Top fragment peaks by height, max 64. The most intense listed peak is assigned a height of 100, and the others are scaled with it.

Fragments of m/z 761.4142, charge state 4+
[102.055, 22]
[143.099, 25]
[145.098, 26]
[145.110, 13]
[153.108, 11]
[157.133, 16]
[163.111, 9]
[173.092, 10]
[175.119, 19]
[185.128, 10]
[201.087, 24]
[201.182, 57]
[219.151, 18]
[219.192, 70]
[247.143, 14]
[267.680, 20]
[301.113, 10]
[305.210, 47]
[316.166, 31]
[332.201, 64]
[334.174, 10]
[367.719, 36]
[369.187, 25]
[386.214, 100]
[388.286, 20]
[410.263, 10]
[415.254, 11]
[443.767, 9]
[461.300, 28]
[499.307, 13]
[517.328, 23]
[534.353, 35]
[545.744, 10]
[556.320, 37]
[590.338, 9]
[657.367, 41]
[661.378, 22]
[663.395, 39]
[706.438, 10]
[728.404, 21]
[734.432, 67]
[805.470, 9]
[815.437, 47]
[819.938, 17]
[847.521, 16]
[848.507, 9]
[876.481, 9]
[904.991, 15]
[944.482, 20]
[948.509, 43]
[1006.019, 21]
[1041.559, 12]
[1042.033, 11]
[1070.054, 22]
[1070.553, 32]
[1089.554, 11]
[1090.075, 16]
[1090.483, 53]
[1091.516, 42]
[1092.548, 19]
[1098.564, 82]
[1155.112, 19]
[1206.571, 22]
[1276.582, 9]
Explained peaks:
175.119	y1
386.214	y3
499.307	y4
556.320	y5
657.367	y6
728.404	y7
815.437	y8
944.482	y9
1206.571	y11
819.938	y12(2+)
876.481	y13(2+)
904.991	y14(2+)
948.509	y15(2+)
1006.019	y16(2+)
1070.054	y18(2+)
1098.564	y19(2+)
1155.112	y20(2+)
534.353	b2
267.680	b2(2+)
663.395	b3
332.201	b3(2+)
734.432	b4
367.719	b4(2+)
847.521	b5
369.187	y3-NH3
1089.554	y19-H2O(2+)
517.328	b2-NH3
415.254	b5-H2O(2+)
443.767	b6-H2O(2+)
706.438	a4
145.098	internal AT-CO
157.133	internal AL-CO
173.092	internal AT
185.128	internal AL
201.087	internal EA
301.113	internal GGAD
102.055	imm(E)
305.210	whole tag
1070.553	y18(2+)+i
Best candidate: TK(+304.21)EALGGADSGLK(+304.21)DFESATGIPNR
Confidence: 99%
Monoisotopic mass: 3041.6243 Da
Precursor mass error: +1.1 ppm
Bonds covered: 19 of 23
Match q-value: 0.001
Order taken from the database: T1-K2, G7-A8, D14-F15, P22-N23

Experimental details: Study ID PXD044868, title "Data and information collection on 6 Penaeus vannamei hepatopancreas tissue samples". Sample: Penaeus vannamei. Sample details: material: hepatopancreas; treatment: white spot syndrome virus infection; time: 12 h post infection. Digestion of the proteins employed trypsin. Instrument: Q Exactive HF.